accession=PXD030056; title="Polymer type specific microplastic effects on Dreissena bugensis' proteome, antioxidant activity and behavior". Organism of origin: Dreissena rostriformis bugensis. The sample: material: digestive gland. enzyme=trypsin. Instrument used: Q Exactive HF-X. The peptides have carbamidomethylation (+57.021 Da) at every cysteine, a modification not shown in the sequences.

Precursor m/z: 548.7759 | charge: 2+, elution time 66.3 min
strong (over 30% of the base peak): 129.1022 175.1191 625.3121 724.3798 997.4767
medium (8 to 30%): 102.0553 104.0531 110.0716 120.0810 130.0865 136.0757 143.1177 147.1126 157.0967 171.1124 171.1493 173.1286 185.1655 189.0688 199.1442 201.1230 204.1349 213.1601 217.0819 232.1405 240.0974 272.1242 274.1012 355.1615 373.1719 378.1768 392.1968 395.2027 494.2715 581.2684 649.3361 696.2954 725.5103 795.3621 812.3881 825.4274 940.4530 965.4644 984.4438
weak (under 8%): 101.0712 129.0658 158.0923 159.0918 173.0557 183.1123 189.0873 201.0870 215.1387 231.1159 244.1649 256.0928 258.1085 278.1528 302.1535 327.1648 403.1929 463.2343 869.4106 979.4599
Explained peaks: 175.1191 y1 +R; 232.1405 y2 +G; 395.2027 y3 +Y; 494.2715 y4 +V; 625.3121 y5 +M; 724.3798 y6 +V; 825.4274 y7 +T; 940.4530 y8 +D; 997.4767 y9 +G; 157.0967 b2 +VG; 272.1242 b3 +D; 373.1719 b4 +T; 158.0923 y1-NH3; 378.1768 y3-NH3; 979.4599 y9-H2O; 355.1615 b4-H2O; 129.1022 a2; 173.0557 internal-GD; 173.1286 internal-TV-CO; 183.1123 internal-TV-H2O; 189.0873 internal-DT-CO; 201.1230 internal-TV; 217.0819 internal-DT; 231.1159 internal-VM; 256.0928 internal-GDT-H2O; 274.1012 internal-GDT; 104.0531 imm M; 136.0757 imm Y
Putative IDs:
1. VGDTVMVYGR	very strong
Modifications: none; Molecular formula: C47H77N13O15S; Calculated monoisotopic mass: 1095.5383 Da; Precursor error: -0.9 ppm; Intensity explained: 59%; Protein: EF-hand domain-containing protein 1 (DPMN_021680, A0A9D4NPK1); Position in protein: 328-337; Measured neutral mass: 1095.537 Da; Stretches of unproven order: none